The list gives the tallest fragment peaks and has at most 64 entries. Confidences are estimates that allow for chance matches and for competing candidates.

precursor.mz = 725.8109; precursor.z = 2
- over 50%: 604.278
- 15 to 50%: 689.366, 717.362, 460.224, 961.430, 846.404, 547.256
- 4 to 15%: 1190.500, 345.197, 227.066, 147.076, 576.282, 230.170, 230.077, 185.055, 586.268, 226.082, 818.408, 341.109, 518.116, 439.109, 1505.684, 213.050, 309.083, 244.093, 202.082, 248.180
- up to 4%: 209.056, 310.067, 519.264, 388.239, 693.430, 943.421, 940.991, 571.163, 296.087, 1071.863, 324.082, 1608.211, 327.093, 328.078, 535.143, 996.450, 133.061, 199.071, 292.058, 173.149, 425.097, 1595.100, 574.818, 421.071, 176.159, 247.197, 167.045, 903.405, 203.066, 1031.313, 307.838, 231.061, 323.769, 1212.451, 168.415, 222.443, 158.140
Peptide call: (tmt)-DDSGIEDNDNQ
Posterior probability: 99%
Could also be: none found
PTMs: a TMT 6/10/11-plex tag on the N-terminus
Formula: C53[13C]4H88N15[15N]O28
Calculated monoisotopic mass: 1449.6059 Da
Precursor mass error: +1.0 ppm
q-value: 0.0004
Protein: Isoform 2 of Transcriptional coactivator YAP1 (Yap1, Q2EJA0-2)
Neutral mass: 1449.607 Da
Interpreted peaks:
b4 604.278
a5 689.366
b5 717.362
b2 460.224
b7 961.430
b6 846.404
b3 547.256
b9 1190.500
b1 345.197
y1 147.076
a4 576.282
cleaved tag 230.170
DN internal 230.077
DS-H2O internal 185.055
b4-H2O 586.268
a6 818.408
y2-NH3 244.093
DN-CO internal 202.082
a3 519.264
b7-H2O 943.421
DS internal 203.066

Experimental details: Organism of origin: Rattus norvegicus. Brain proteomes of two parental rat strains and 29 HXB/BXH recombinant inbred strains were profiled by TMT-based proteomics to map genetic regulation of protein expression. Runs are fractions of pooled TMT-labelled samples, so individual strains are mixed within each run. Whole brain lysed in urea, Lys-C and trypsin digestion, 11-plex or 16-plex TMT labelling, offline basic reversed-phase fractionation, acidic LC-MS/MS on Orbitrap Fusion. Sample conditions: material: whole brain. The protease here was trypsin. Instrument and fragmentation method: Orbitrap Fusion, HCD.